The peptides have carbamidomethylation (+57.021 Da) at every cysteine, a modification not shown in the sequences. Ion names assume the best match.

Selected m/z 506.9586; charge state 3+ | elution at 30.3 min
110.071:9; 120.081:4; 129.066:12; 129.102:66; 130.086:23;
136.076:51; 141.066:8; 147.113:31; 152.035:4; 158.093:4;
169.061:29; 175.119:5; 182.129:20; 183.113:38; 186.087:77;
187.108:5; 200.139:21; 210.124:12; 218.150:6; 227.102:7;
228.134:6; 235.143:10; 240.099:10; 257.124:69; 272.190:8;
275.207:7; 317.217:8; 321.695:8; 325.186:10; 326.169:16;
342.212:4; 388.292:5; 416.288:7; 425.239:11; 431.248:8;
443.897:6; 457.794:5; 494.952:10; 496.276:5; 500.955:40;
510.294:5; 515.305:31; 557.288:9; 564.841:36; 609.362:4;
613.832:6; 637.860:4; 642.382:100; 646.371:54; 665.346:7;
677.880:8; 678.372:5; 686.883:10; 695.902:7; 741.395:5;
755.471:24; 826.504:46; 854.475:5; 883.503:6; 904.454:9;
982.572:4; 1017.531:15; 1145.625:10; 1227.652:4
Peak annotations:
129.10: y(1)-H2O
130.09: y(1)-NH3
136.08: imm Y
147.11: y(1)
200.14: a(2)
210.12: b(2)-H2O
228.13: b(2)
275.21: y(2)
388.29: y(3)
431.25: y(10)(3+)
457.79: y(7)(2+)
500.96: p-H2O(3+)
515.31: y(8)(2+)
557.29: b(9)-H2O(2+)
564.84: y(9)(2+)
613.83: b(10)-H2O(2+)
637.86: y(10)-NH3(2+)
646.37: y(10)(2+)
677.88: b(11)-H2O(2+)
678.37: b(11)-NH3(2+)
686.88: b(11)(2+)
695.90: y(11)(2+)
Proposed peptide: QVYVDRLQELKK (99%)
Formula: C68H115N19O20
Calculated mass: 1517.8566 Da
Error: -1.7 ppm
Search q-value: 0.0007
Protein match: Heat shock 70 kDa protein 4L (Hspa4l, P48722)
Location: 672-683
Order not fixed by the main ion series: R6-E9
Apparently also in the isolation window: GQALPEVVAK (2+), giving b(2) 186.09, y(2) 218.15, b(3) 257.12, y(3) 317.22, y(4) 416.29, y(6) 642.38, y(8) 826.50

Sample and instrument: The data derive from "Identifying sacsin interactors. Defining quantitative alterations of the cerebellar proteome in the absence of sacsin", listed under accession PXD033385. Species in the dataset: Homo sapiens and Mus musculus. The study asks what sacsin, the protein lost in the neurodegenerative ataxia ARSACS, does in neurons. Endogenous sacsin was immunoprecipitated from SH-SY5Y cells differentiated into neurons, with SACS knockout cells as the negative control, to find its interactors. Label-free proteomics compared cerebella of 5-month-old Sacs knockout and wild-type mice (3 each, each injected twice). Sample conditions: strain: C57BL/6; material: cerebellum; genotype: Sacs knockout; extract: whole tissue lysate (8 M urea); method: Orbitrap Exploris 480. Proteolytic enzyme: trypsin. Dissociation method: HCD.